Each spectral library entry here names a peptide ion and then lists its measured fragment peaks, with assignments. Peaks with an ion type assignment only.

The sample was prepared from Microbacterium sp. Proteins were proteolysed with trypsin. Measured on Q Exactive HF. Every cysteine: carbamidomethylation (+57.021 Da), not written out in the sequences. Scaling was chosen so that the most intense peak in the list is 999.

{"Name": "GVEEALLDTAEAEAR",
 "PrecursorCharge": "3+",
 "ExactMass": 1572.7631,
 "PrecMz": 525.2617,
 "productMz": [129.10, 157.10, 173.09, 175.12, 201.09, 246.16, 312.12, 330.13, 375.20, 446.24, 575.28, 646.31, 862.39],
 "I": [999, 358, 112, 315, 110, 409, 114, 111, 128, 326, 542, 122, 108],
 "assignment": ["a2", "b2", "internal TA", "y1", "internal EA", "y2", "internal EEA-H2O", "internal EEA", "y3", "y4", "y5", "y6", "y8"]}
Confidence in the match: near certain

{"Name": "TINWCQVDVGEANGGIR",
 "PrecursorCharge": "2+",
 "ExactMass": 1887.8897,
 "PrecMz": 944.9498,
 "productMz": [159.09, 175.12, 187.14, 215.14, 273.13, 301.13, 329.18, 587.32, 773.40, 872.46, 987.49, 1086.55, 1214.61, 1374.65],
 "I": [149, 193, 999, 395, 194, 110, 365, 123, 544, 131, 458, 189, 136, 302],
 "assignment": ["immonium W", "y1", "a2", "b2", "internal NW-CO", "internal NW", "b3", "y6", "y8", "y9", "y10", "y11", "y12", "y13"]}
Confidence in the match: near certain

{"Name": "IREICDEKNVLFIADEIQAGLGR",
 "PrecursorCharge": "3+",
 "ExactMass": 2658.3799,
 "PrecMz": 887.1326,
 "productMz": [186.12, 214.12, 233.16, 253.16, 261.16, 402.24, 473.28, 512.32, 601.34, 672.34, 714.43, 787.37, 843.47, 916.42, 958.50, 1029.53, 1044.52, 1142.62, 1289.69, 1402.76, 1403.76],
 "I": [126, 110, 94, 76, 84, 102, 121, 110, 237, 71, 233, 428, 359, 301, 500, 999, 121, 600, 816, 239, 245],
 "assignment": ["internal NV-CO", "internal NV", "internal LF-CO", "b2-NH3", "internal LF", "y4", "y5", "b4", "y6", "b5", "y7", "b6", "y8", "b7", "y9", "y10", "b8", "y11", "y12", "y13", "y13+i"]}
Confidence in the match: near certain